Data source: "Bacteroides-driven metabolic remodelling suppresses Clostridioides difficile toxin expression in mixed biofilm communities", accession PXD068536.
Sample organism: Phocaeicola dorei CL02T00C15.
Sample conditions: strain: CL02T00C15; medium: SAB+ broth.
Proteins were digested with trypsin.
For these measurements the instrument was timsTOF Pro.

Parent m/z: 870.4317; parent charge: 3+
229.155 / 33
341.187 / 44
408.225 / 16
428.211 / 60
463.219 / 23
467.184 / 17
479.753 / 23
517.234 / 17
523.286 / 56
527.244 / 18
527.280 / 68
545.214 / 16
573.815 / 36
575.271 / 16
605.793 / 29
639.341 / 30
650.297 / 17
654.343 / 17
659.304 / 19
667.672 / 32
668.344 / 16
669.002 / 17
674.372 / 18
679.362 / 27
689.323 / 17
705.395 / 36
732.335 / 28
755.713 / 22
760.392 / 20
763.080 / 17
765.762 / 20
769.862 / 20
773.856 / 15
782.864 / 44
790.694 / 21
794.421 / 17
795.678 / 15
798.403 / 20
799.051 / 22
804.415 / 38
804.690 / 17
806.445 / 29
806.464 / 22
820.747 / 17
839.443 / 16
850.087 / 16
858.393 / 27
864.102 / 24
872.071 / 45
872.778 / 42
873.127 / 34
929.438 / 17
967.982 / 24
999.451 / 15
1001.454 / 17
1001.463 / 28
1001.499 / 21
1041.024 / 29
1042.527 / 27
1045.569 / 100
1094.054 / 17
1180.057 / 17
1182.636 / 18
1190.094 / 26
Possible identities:
1. EVLQDTNNSTVDFTPAATPSLFNK (0.90)
Molecular formula: C114H177N29O41
Monoisotopic mass: 2608.2657 Da
Precursor mass error: +2.9 ppm
Matched intensity: 17%
Neutral mass: 2608.273 Da
Order not shown by the fragments: E1-S9, T10-F13, P15-A17, P19-L21, F22-K24
Ions assigned: y3 (408.225) | y6 (705.395) | y7 (806.445) | y10 (1045.569) | y10^2+ (523.286) | y11^2+ (573.815) | b9 (1001.454)